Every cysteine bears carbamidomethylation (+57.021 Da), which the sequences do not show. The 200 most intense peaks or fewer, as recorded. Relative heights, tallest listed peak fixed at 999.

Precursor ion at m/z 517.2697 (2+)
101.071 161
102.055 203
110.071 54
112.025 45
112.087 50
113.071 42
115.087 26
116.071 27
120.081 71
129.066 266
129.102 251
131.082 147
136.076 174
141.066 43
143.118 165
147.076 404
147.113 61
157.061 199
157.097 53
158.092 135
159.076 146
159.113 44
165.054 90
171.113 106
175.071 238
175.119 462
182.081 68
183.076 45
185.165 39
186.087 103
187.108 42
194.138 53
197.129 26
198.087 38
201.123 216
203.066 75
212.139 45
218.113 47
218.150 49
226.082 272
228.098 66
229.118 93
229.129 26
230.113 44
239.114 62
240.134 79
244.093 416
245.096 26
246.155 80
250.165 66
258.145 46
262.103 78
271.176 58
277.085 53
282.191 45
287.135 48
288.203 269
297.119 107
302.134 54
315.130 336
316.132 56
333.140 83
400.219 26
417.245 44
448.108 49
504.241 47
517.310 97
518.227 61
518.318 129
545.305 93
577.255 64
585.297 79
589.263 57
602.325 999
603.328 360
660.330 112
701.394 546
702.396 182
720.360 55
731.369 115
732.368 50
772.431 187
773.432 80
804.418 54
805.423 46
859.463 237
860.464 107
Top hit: SSSAVGQELR
Estimated probability: 99%
Mods: none | Formula: C41H72N14O17 | Monoisotopic mass: 1032.5200 Da | Matched intensity: 67% | Backbone bonds with an ion: 8 of 9 | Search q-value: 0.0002 | Protein match: Glycosyl transferase (Synpcc7942_2287, Q31KV2) | Residues: 285-294 | Species: Synechococcus elongatus | Observed mass: 1032.525 Da | Order not shown by the fragments: none
Labelled peaks:
- 101.071: imm Q
- 102.055: imm E
- 112.087: imm R-NH3
- 129.102: int. VG-CO
- 131.082: int. SA-CO
- 141.066: int. SA-H2O
- 143.118: int. AV-CO
- 147.076: a2
- 157.061: b2-H2O
- 157.097: int. VG
- 158.092: y1-NH3
- 159.076: int. SA
- 171.113: int. AV
- 175.071: b2
- 175.119: y1
- 186.087: int. GQ
- 240.134: int. SAV-H2O
- 244.093: b3-H2O
- 245.096: b3-H2O isotope
- 258.145: int. SAV
- 262.103: b3
- 271.176: y2-NH3
- 288.203: y2
- 315.130: b4-H2O
- 316.132: b4-H2O isotope
- 333.140: b4
- 400.219: y3-NH3
- 417.245: y3
- 545.305: y4
- 585.297: y5-NH3
- 602.325: y5
- 603.328: y5 isotope
- 701.394: y6
- 702.396: y6 isotope
- 772.431: y7
- 773.432: y7 isotope
- 859.463: y8
- 860.464: y8 isotope

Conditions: Biological source: Synechococcus elongatus PCC 7942 = FACHB-805. Isolated thylakoid membranes digested in-solution with trypsin (Rapigest, ammonium bicarbonate), C18 StageTip desalting; nanoLC-MS/MS on a Q Exactive in data-dependent top-10 mode; label-free quantification in Progenesis QI. Sample details: strain: PCC 7942; material: isolated thylakoid membranes; genotype: wild type; medium: BG11; treatment: growth light (40 µmol photons m-2 s-1); time: 14 days. Digestion of the proteins employed trypsin. Instrument for these spectra: Q Exactive.